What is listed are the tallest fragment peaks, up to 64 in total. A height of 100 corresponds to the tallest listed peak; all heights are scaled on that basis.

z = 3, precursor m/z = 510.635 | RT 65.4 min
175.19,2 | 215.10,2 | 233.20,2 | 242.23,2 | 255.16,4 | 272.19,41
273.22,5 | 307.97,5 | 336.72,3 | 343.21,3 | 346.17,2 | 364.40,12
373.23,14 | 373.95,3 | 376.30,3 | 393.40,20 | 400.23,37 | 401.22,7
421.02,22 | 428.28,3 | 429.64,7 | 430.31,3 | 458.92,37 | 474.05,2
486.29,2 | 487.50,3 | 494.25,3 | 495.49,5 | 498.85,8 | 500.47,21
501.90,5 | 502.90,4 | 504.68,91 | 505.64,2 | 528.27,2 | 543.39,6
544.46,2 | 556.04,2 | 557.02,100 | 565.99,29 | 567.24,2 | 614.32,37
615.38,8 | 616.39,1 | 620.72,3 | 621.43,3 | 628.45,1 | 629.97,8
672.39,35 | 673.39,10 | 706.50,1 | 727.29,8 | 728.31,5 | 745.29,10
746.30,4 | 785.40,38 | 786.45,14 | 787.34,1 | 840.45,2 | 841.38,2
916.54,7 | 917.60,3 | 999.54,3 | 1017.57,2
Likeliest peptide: (tmt)-ISLEIMTLQPR - confident, 99%
Mods: a TMT 6/10/11-plex tag on the N-terminus
Molecular formula: C65[13C]4H121N16[15N]O19S
Backbone bonds with an ion: 9 of 10
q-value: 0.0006
Protein: Flotillin-2 (FLOT2, Q14254)
Species: Homo sapiens
Neutral mass: 1528.883 Da
Order not fixed by the main ion series: P10-R11
Fragment ions:
y2-NH3	255.16
y2	272.19
b1	343.21
y6-H2O++	364.40
y6++	373.23
b5++	393.40
y3	400.23
y3 isotope	401.22
y7-H2O++	421.02
y7++	429.64
b2	430.31
b6++	458.92
y8++	494.25
b7-H2O++	500.47
precursor-H2O+++	504.68
b3	543.39
b3 isotope	544.46
b8-H2O++	557.02
b8++	565.99
y5	614.32
y5 isotope	615.38
b9++	629.97
b4	672.39
b4 isotope	673.39
y6-H2O	727.29
y6-H2O isotope	728.31
y6	745.29
y6 isotope	746.30
b5	785.40
b5 isotope	786.45
b6	916.54
b6 isotope	917.60
b7-H2O	999.54
b7	1017.57

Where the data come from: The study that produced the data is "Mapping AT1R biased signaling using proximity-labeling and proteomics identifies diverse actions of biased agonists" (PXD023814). The material is from Homo sapiens. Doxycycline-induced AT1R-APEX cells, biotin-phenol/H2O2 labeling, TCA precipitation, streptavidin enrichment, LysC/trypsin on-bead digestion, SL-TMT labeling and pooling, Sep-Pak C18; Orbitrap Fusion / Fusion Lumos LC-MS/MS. Conditions of this sample: material: cells (streptavidin-enriched proximity-labeled proteins); genotype: doxycycline-inducible AT1R-APEX overexpression; extract: biotin-streptavidin enrichment; method: TMT multiplexed labeling, Orbitrap. Digest: trypsin. The experiment used CID for fragmentation. Expect fragment mass errors of up to 0.5 m/z.